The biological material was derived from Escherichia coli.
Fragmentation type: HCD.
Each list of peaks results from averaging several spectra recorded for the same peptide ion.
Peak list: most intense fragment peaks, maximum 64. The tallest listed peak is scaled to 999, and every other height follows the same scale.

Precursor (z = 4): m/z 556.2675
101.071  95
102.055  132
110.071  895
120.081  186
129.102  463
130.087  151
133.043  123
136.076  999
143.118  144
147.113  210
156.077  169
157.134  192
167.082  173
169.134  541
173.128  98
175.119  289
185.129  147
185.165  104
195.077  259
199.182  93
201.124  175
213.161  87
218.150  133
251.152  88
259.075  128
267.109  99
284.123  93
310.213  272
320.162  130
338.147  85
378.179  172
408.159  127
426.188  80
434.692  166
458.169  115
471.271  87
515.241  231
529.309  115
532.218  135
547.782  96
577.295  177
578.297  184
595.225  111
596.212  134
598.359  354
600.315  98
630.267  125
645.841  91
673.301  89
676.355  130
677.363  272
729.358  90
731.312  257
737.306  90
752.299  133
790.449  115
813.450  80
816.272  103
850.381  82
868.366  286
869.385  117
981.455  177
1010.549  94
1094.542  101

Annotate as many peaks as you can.
136.076 immonium Y | 110.071 immonium H | 129.102 y1-H2O | 868.366 y7 | 310.213 int(PVI) | 731.312 y6 | 515.241 y4 | 147.113 y1 | 981.455 y8 | 201.124 y2-NH3 | 378.179 y3 | 434.692 y7²⁺ | 130.087 y1-NH3 | 596.212 b5-NH3 | 218.150 y2 | 102.055 immonium E | 320.162 int(YGV) | 259.075 b2-NH3 | 408.159 b7-H2O²⁺ | 630.267 y5 | 133.043 immonium C(cam) | 458.169 b4-H2O | 595.225 b5-H2O | 185.165 int(VI-CO) | 1094.542 y9 | 267.109 int(EH) | 547.782 y9²⁺ | 101.071 a1 | 645.841 y11²⁺ | 251.152 int(LH) | 213.161 int(VI) | 338.147 int(AEH)

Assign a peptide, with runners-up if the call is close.
QM(+15.99)AEHYGVPVILHTDHC(+57.02)AK
Confidence: 99%

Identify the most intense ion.
m/z 136.076 is due to immonium Y, that is, the immonium ion of tyrosine.

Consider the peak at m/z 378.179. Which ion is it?
The m/z 378.179 peak is y3, meaning the last 3 residues (CAK), charge 1+.